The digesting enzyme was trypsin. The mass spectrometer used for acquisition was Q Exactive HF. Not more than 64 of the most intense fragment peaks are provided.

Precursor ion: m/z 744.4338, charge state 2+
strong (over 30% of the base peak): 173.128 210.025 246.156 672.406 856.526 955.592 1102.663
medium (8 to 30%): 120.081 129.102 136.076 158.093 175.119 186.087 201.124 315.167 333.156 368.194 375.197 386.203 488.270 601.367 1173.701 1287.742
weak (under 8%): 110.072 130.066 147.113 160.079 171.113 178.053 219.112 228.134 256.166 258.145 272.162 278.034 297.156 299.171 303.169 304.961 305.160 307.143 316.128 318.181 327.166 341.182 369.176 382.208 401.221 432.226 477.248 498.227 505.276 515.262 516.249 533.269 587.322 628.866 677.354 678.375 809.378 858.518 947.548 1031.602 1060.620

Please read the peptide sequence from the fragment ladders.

For the precursor at m/z 744.4338 in charge state 2+, the neutral mass is 1486.853 Da.

Start at 19.018 (water plus a proton) and follow the y series from the C-terminus:
y1 175.119: +156.101 = R
y2 246.156: +71.037 = A
y3 375.197: +129.041 = E
y5 601.367: +226.170 = a gap consistent with L/I + L/I
y6 672.406: +71.039 = A
y8 856.526: +184.120 = perhaps A + L/I (order unknown)
y9 955.592: +99.066 = V
y10 1102.663: +147.071 = F
y11 1173.701: +71.038 = A
y12 1287.742: +114.041 = N
Remaining mass between the last y ion and MH+: 200.12 = perhaps L/I + S, or T + V (order unknown)

Series: b; read from: N-terminus; start: a proton (1.007):
b2 201.124: +200.117 = perhaps L/I + S, or T + V (order unknown)
b3 315.167: +114.043 = N
b4 386.203: +71.036 = A
b5 533.269: +147.066 = F

Together the steps give {200.117}NAFV{184.120}A{226.170}EAR, with each open stretch written as its mass.

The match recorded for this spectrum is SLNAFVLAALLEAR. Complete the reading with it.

- SL: calculated 200.116, observed 200.117
- LA: calculated 184.121, observed 184.120
- LL: calculated 226.168, observed 226.170
Total: 1486.851 Da calculated, 1486.853 Da from the precursor.

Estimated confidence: very high, 99%
Labelled peaks: immonium F at 120.081, y1-NH3 at 158.093, a2 at 173.128, y1 at 175.119, internal NA at 186.087, b2 at 201.124, internal AF at 219.112, internal LN at 228.134, y2 at 246.156, internal LAA at 256.166, b3-H2O at 297.156, internal LNA at 299.171, b3 at 315.167, internal AFV at 318.181, internal NAF at 333.156, b4-H2O at 368.194, b4-NH3 at 369.176, y3 at 375.197, b4 at 386.203, internal NAFV at 432.226, a5 at 505.276, b5-H2O at 515.262, b5-NH3 at 516.249, b5 at 533.269, y5 at 601.367, y6 at 672.406, y8 at 856.526, y9 at 955.592, y10 at 1102.663, y11 at 1173.701, y12 at 1287.742